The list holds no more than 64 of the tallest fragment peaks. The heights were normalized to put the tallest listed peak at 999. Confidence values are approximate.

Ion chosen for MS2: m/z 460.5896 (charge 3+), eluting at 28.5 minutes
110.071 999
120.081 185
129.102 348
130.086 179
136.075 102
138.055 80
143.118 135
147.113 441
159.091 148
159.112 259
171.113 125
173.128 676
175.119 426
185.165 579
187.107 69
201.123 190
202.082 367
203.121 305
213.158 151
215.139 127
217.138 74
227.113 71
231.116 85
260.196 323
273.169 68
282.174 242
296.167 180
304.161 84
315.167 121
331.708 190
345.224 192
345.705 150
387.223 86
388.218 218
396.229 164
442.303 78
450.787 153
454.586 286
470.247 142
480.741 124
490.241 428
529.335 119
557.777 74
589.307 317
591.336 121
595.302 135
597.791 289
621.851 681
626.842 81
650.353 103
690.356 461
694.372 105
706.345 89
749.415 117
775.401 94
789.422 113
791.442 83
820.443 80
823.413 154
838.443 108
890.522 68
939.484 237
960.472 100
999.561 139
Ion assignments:
mz,ion
175.119,y1+ +R
304.161,y2+ +E
490.241,y3+ +W
589.307,y4+ +V
690.356,y5+ +T
789.422,y6+ +V
999.561,y8+ +PI
621.851,y10++ +SR
591.336,b5+
296.167,b5++
345.705,b6++ +V
396.229,b7++ +T
890.522,b8+ +V
231.116,b4-NH3++
387.223,b7-H2O++
454.586,precursor-H2O+++
110.071,Imm-H
159.091,Imm-W
First choice: HSRPIVTVWER, high
Mods: none
Molecular formula: C62H98N20O16
Calculated monoisotopic mass: 1378.7470 Da
Precursor mass error: +0.0 ppm
Share of listed intensity explained: 37%
Backbone bonds with an ion: 8 of 10
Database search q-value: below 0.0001
Neutral mass: 1378.747 Da
Residues whose order the peaks leave open: S2-R3, P4-I5

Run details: Species listed for the study: Homo sapiens and Mus musculus. Sample conditions: strain: C57BL/6; material: cerebellum; genotype: Sacs knockout; extract: whole tissue lysate (8 M urea); method: Orbitrap Exploris 480. The peptides come from proteins digested with trypsin. Spectra were acquired by HCD fragmentation.